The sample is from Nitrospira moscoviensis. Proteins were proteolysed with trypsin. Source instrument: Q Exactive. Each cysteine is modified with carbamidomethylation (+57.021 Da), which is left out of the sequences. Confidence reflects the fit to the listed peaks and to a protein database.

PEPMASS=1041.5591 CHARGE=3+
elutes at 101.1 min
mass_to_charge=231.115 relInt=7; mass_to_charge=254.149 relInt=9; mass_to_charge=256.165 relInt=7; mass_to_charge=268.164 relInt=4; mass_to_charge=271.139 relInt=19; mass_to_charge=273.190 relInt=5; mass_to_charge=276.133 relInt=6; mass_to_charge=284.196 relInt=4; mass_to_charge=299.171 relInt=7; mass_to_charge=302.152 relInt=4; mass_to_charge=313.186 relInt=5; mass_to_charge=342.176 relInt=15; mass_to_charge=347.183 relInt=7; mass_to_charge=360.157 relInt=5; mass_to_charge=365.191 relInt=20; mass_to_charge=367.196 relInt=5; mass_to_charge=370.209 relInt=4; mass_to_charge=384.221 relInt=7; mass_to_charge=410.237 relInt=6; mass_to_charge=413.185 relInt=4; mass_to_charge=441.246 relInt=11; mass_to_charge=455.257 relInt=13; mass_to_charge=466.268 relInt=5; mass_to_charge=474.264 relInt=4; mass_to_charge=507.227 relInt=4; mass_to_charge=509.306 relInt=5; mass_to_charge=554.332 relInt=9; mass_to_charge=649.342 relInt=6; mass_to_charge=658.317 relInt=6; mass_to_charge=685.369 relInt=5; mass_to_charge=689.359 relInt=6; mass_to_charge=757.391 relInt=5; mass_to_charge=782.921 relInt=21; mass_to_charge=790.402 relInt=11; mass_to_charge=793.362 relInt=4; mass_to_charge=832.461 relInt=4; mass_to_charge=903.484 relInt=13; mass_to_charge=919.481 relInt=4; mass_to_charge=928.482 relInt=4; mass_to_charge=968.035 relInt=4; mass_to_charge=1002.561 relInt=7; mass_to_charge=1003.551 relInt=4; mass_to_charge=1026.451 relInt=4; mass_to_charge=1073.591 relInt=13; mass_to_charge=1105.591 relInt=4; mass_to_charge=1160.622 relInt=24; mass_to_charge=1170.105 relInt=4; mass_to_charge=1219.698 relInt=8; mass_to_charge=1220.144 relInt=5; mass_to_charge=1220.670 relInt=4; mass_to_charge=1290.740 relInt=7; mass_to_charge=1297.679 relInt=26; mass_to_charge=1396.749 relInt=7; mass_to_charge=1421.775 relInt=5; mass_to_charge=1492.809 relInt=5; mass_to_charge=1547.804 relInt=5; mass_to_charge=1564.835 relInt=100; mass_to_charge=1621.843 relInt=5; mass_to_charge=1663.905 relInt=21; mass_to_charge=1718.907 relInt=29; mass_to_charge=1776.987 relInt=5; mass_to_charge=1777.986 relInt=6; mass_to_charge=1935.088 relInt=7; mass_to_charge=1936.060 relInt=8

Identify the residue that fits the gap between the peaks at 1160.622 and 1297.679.
Measured gap 137.057 versus residue mass 137.059: a match to histidine (H).

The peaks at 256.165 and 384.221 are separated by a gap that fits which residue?
With a residue mass of 128.059, glutamine (Q) matches the gap of 128.056.

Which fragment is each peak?
474.264 y4, 689.359 y6 +SQ, 790.402 y7 +T, 903.484 y8 +L, 1002.561 y9 +V, 1073.591 y10 +A, 1160.622 y11 +S, 1297.679 y12 +H, 649.342 y12(2+), 1396.749 y13 +V, 1564.835 y15 +PA, 782.921 y15(2+), 1663.905 y16 +V, 832.461 y16(2+), 1776.987 y17 +I, 968.035 y19(2+) +GT, 1105.591 y21(2+) +FQ, 1170.105 y22(2+) +E, 256.165 b3 +LAA, 384.221 b4 +Q, 455.257 b5 +A, 554.332 b6 +V, 685.369 b7 +M, 1547.804 y15-NH3, 367.196 b4-NH3, 231.115 int(VM), 268.164 int(VPA), 271.139 int(AAQ), 276.133 int(FQ), 284.196 int(AVL), 299.171 int(QAV), 302.152 int(AVM), 342.176 int(AAQA), 360.157 int(MVE), 370.209 int(AQAV), 507.227 int(MVEF), 1777.986 y17+i

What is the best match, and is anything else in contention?
LAAQAVMVEFQGTIVPAVHSAVLTSQIGER
Reliability: near certain, 99%
Close rivals: none found

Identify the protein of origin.
DHHA1 domain-containing protein (NITMOv2_4288, A0A0K2GI92), residues 186 to 215.